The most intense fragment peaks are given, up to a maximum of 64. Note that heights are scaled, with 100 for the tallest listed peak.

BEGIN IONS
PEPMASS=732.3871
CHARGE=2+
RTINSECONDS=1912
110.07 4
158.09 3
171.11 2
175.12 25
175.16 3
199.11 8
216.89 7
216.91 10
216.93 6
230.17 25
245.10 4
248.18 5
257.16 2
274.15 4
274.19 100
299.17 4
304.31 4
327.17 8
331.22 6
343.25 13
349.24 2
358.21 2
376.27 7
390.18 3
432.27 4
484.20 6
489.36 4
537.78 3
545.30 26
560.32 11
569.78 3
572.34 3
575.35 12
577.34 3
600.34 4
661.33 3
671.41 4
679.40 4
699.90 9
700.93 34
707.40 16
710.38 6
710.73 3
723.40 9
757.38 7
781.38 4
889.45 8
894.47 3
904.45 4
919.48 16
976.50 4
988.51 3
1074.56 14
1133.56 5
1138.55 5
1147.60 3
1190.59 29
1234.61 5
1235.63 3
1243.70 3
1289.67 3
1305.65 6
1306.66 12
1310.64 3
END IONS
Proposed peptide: [TMT6plex]-TTQFPDGVDVR
Match probability: 0.99
Calculated mass: 1462.7619 Da
Precursor error: -1.5 ppm
Intensity explained: 53%
Bond coverage: 8 of 10
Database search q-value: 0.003
From protein: Lysosomal phospholipase A and acyltransferase (Pla2g15, Q675A5)
Residues: 104-114
Neutral mass: 1462.760 Da
Peak annotations:
  274.19 y(2)
  1190.59 b(9)
  545.30 y(5)
  175.12 y(1)
  230.17 intact tag
  707.40 b(4)
  919.48 b(6)
  560.32 b(3)
  757.38 y(7)
  331.22 b(1)
  484.20 int PDGVD
  1133.56 y(10)
  432.27 b(2)
  976.50 b(7)
  679.40 a(4)
  904.45 y(8)
  158.09 y(1)-NH3
  1289.67 b(10)
  257.16 y(2)-NH3

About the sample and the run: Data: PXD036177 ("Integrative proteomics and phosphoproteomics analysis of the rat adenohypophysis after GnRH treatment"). organism=Rattus norvegicus. Sample details: material: adenohypophysis; multiplexed conditions: negative control and GnRH (gonadorelin) treated. The digestion used trypsin. How were the spectra acquired? On Q Exactive HF, using HCD.